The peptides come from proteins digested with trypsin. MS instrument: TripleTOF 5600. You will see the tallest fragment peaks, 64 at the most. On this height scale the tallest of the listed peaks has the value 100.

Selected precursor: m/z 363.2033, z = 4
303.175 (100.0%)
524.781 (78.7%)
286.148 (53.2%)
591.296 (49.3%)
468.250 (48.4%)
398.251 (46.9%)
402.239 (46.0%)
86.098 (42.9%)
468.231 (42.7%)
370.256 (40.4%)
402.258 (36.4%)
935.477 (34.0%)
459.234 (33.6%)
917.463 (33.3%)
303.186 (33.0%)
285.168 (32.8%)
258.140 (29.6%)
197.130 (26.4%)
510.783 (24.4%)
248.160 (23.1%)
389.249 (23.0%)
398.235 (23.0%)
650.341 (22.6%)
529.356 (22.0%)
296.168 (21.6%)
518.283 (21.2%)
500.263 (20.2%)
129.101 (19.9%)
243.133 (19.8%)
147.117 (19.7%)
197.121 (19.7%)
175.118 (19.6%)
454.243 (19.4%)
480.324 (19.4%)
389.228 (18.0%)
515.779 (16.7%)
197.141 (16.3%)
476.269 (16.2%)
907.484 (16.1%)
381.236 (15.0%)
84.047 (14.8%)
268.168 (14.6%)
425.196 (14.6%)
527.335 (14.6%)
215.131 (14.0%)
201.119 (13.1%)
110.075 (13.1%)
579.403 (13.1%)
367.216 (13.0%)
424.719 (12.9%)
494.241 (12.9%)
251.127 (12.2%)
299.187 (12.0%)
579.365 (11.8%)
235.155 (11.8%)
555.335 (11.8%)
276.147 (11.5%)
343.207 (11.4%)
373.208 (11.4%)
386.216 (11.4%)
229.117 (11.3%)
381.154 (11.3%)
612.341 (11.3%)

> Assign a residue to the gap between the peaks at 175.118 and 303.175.
The difference is 128.057, which corresponds to glutamine (Q), residue mass 128.059.

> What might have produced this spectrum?
  GDAHLRPTSLVQR (0.99)

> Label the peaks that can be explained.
[(303.175, "y_2"), (524.781, "b_10²⁺"), (286.148, "y_2-NH3"), (402.239, "y_3"), (86.098, "imm. L/I"), (468.231, "b_9²⁺"), (935.477, "b_9"), (459.234, "b_9-H2O²⁺"), (917.463, "b_9-H2O"), (285.168, "y_2-H2O"), (650.341, "b_6"), (175.118, "y_1"), (515.779, "b_10-H2O²⁺"), (424.719, "b_8²⁺"), (494.241, "b_5"), (343.207, "y_6-H2O²⁺"), (381.154, "b_4")]